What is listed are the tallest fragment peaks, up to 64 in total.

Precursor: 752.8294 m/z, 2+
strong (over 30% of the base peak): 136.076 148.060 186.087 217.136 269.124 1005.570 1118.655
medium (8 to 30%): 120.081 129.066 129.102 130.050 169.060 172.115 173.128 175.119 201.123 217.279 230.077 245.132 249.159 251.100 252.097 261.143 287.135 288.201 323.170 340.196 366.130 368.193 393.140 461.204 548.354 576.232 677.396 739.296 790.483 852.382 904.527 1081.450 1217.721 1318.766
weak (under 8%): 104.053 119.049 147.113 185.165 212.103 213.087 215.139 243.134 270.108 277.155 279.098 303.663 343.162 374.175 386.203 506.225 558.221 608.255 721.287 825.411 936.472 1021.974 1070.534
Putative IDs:
1) MIESDYLNDYLE	0.99
PTMs: none
Formula: C66H97N13O25S
Error: +0.2 ppm
Cleavages seen: 9 of 11
From protein: Type-2 restriction enzyme (SMU_506, Q8DVI2)
Location: 301-312
Measured neutral mass: 1503.644 Da
Order not fixed by the main ion series: M1-I2, N8-D9
Fragment annotation:
m/z 148.060: y(1)
m/z 261.143: y(2)
m/z 245.132: b(2)
m/z 374.175: b(3)
m/z 461.204: b(4)
m/z 576.232: b(5)
m/z 739.296: b(6)
m/z 852.382: b(7)
m/z 1081.450: b(9)
m/z 130.050: y(1)-H2O
m/z 243.134: y(2)-H2O
m/z 558.221: b(5)-H2O
m/z 721.287: b(6)-H2O
m/z 217.136: a(2)
m/z 343.162: internal LND
m/z 366.130: internal SDY
m/z 393.140: internal NDY
m/z 506.225: internal DYLN
m/z 104.053: imm M
m/z 136.076: imm Y
Probable second peptide in the scan: GQTVITNIEFILR, 2+, precursor 752.43. Ions: y(1) 175.119, b(2) 186.087, b(3) 287.135, y(2) 288.201, b(4) 386.203, y(4) 548.354, y(5) 677.396, y(6) 790.483, y(7) 904.527, y(8) 1005.570, y(9) 1118.655, y(10) 1217.721, y(11) 1318.766

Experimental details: The biological source of the sample is Streptococcus mutans serotype C. Experimental condition: material: cytoplasmic membrane; medium: Terleckyj defined medium; genotype: wild type. Digestion enzyme: trypsin. What were the spectra measured on? Q Exactive HF.